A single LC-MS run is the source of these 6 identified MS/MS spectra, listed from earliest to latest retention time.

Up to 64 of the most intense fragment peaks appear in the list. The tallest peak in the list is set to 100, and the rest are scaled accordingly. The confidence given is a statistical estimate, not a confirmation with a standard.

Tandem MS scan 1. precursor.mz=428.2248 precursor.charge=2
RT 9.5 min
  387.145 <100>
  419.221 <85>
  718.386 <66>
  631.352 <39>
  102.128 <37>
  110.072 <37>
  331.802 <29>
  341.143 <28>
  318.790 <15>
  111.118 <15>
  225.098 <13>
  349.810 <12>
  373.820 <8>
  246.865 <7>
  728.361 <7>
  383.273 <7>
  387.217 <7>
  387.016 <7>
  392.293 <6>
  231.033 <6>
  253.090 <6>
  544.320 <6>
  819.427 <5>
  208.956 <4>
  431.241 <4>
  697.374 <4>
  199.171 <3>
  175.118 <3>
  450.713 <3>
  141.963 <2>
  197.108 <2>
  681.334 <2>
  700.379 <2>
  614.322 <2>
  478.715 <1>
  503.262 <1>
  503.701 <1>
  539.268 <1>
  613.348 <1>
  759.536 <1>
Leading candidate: HSSLAGQR (almost certain)
PTMs: none | Formula: C34H58N14O12 | Error: -1.0 ppm | Share of listed intensity explained: 44% | Stretches of unproven order: A5-Q7
Explained peaks: prec-H2O++ at 419.221, y7 at 718.386, y6 at 631.352, immonium H at 110.072, b2 at 225.098, y5 at 544.320, y4 at 431.241, y1 at 175.118, b7 at 681.334, y7-H2O at 700.379, y6-NH3 at 614.322, y6-H2O at 613.348

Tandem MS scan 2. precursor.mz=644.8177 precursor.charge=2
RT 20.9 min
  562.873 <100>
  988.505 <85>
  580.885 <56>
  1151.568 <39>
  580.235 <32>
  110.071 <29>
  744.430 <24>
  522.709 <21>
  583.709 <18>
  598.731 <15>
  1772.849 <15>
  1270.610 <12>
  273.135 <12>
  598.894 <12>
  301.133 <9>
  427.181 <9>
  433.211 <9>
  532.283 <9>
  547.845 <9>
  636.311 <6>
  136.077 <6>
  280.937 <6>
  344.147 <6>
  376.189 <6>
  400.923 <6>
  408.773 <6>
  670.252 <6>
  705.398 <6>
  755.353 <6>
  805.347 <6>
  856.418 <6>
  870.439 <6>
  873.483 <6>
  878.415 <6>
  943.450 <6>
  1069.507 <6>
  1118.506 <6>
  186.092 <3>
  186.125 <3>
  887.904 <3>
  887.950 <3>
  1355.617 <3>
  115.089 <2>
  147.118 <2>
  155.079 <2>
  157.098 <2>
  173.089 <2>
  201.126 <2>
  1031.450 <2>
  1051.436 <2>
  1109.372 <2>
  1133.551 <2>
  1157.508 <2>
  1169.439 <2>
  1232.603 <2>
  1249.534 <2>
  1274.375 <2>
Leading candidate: HYDEVLVSGNR (almost certain)
PTMs: none | Formula: C55H85N17O19 | Error: +0.1 ppm | Share of listed intensity explained: 37% | Stretches of unproven order: V5-L6, G9-R11
Explained peaks: y9 at 988.505, y10 at 1151.568, immonium H at 110.071, y7 at 744.430, a2 at 273.135, b2 at 301.133, y4 at 433.211, y5 at 532.283, immonium Y at 136.077, DEV internal at 344.147, b7 at 856.418, y8 at 873.483, b8 at 943.450, y10-H2O at 1133.551

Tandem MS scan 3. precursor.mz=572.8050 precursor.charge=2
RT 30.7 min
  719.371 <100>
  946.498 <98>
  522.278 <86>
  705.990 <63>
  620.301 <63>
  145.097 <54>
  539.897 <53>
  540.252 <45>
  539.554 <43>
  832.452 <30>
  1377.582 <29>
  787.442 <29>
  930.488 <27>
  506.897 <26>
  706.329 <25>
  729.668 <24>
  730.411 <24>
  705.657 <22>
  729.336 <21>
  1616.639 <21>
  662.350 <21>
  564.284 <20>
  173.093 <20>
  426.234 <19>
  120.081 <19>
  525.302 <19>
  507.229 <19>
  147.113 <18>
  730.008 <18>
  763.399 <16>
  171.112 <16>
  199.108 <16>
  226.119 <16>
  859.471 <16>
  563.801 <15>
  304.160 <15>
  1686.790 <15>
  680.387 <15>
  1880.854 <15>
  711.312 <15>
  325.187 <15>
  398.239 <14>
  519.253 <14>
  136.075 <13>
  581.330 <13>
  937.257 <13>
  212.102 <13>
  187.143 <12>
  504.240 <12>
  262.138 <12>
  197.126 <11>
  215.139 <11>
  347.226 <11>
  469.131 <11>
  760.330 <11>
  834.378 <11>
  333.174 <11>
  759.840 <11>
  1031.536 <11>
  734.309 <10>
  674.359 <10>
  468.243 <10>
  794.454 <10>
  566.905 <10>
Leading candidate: TPNLVTWADK (almost certain)
PTMs: none | Formula: C52H81N13O16 | Error: +2.6 ppm | Share of listed intensity explained: 38% | Stretches of unproven order: none
Explained peaks: y6 at 719.371, y8 at 946.498, y9++ at 522.278, y5 at 620.301, y7 at 832.452, prec-NH3++ at 564.284, b4 at 426.234, b5 at 525.302, y1 at 147.113, a2 at 171.112, b2 at 199.108, prec-H2O++ at 563.801, PNL internal at 325.187, a4 at 398.239, y4 at 519.253, y2 at 262.138, y3 at 333.174
Probably mixed in: TAAYGHFGRDDADFTWETVK (4+, m/z 572.52): b2 at 173.093, y3 at 347.226, y5 at 662.350, y6 at 763.399, b13 at 1377.582, y16 at 1880.854

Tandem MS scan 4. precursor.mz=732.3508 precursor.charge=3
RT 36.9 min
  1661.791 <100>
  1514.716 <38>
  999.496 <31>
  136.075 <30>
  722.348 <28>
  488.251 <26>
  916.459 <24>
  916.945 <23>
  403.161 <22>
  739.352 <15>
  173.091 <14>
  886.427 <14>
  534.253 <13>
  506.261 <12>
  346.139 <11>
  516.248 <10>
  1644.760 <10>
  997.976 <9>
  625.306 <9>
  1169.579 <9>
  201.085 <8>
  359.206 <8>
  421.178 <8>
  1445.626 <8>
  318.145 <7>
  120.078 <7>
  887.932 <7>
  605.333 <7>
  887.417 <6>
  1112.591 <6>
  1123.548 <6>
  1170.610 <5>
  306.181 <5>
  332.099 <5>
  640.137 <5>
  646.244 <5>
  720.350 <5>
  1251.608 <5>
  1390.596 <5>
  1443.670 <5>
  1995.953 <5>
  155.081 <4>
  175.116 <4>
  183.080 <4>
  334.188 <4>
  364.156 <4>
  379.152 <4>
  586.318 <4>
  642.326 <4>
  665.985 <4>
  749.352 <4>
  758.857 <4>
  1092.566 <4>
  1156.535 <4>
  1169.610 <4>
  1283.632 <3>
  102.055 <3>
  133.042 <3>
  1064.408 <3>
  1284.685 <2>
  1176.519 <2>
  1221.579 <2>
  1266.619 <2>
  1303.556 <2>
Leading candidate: EAYGIFAC(cam)NGILFNHESPR (almost certain)
PTMs: carbamidomethylation on C8 | Formula: C98H143N27O29S | Error: +1.8 ppm | Share of listed intensity explained: 77% | Stretches of unproven order: E1-A2, S17-P18
Explained peaks: y14 at 1661.791, y13 at 1514.716, y8 at 999.496, immonium Y at 136.075, y12++ at 722.348, y4 at 488.251, y16++ at 916.459, b4-H2O at 403.161, y6 at 739.352, a2 at 173.091, y7 at 886.427, b5 at 534.253, a5 at 506.261, b3-H2O at 346.139, b5-H2O at 516.248, y14-NH3 at 1644.760, y17++ at 997.976, y5 at 625.306, b2 at 201.085, y3 at 359.206, b4 at 421.178, immonium F at 120.078, y15++ at 887.932, y9 at 1112.591, y10 M+1 at 1170.610, y12 at 1443.670, y1 at 175.116, b2-H2O at 183.080, b3 at 364.156, y11++ at 642.326, y13-NH3++ at 749.352, y10 at 1169.610, y11 at 1283.632, a1 at 102.055, immonium C(cam) at 133.042, y11-NH3 at 1266.619

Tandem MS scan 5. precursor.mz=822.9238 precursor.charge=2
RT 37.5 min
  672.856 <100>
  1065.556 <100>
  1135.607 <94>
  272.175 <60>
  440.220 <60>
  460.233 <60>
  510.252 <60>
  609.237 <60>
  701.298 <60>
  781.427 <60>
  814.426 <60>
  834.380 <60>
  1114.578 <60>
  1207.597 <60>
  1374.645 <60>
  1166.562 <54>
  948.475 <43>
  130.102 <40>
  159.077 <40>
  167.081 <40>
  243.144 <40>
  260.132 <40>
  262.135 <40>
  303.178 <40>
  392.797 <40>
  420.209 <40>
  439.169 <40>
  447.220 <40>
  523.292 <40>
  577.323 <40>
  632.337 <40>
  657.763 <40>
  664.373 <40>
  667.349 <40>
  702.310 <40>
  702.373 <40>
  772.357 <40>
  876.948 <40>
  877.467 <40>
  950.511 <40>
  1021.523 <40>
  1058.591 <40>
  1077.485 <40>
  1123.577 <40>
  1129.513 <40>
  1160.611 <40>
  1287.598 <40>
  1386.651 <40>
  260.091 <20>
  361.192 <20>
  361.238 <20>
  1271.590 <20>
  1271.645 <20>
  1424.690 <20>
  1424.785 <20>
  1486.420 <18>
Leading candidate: MGLHAAVEATAAFLDK (highly likely)
PTMs: none | Formula: C73H117N19O22S | Error: -0.7 ppm | Share of listed intensity explained: 15% | Stretches of unproven order: M1-A5, A6-T10, F13-L14, D15-K16
Explained peaks: y11 at 1135.607, b5 at 510.252, prec-NH3++ at 814.426, y9-NH3 at 948.475, y2 at 262.135, y6 at 664.373, b12 at 1123.577

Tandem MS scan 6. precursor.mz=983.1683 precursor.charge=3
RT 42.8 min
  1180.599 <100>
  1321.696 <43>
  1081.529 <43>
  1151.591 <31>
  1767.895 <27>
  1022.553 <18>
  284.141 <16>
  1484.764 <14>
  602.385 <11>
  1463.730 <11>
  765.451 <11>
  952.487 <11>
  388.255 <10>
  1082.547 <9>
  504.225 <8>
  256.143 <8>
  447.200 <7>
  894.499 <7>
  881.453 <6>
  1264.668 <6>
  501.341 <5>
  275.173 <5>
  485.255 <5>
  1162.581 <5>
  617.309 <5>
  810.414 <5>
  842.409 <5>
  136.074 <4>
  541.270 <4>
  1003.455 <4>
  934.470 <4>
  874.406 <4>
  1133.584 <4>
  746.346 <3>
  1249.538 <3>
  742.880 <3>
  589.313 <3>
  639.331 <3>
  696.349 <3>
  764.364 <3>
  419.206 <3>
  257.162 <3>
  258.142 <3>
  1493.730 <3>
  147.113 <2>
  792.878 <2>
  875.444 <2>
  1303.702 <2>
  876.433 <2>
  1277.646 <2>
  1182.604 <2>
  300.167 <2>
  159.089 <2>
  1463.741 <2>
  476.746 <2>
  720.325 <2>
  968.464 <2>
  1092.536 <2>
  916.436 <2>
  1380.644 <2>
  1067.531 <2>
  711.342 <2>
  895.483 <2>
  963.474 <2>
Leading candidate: IFSHPEVAAEVPWYGIEQEYTLLQK (almost certain)
PTMs: none | Formula: C139H203N31O40 | Error: +0.9 ppm | Share of listed intensity explained: 89% | Stretches of unproven order: I1-H4, P5-E6
Explained peaks: b11 at 1180.599, y11 at 1321.696, b10 at 1081.529, y9 at 1151.591, y14 at 1767.895, y8 at 1022.553, PW internal at 284.141, y12 at 1484.764, y5 at 602.385, b13 at 1463.730, y6 at 765.451, b9 at 952.487, y3 at 388.255, PWYG internal at 504.225, PW-CO internal at 256.143, PWY internal at 447.200, y7 at 894.499, b8 at 881.453, y10 at 1264.668, y4 at 501.341, y2 at 275.173, b4 at 485.255, b11-H2O at 1162.581, PWYGI internal at 617.309, b7 at 810.414, b15++ at 842.409, immonium Y at 136.074, b10++ at 541.270, b9-H2O at 934.470, y9-H2O at 1133.584, PWYGIE internal at 746.346, y12++ at 742.880, b12++ at 639.331, y2-H2O at 257.162, y2-NH3 at 258.142, y1 at 147.113, y14-H2O++ at 875.444, y11-H2O at 1303.702, b12 at 1277.646, b9++ at 476.746, b6 at 711.342, b17++ at 963.474

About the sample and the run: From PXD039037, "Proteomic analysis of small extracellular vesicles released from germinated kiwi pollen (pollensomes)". Source species: Actinidia chinensis. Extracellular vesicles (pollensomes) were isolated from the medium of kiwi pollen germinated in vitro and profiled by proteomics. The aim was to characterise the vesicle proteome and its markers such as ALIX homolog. Protein digestion was performed with trypsin. Instrument: TripleTOF 6600.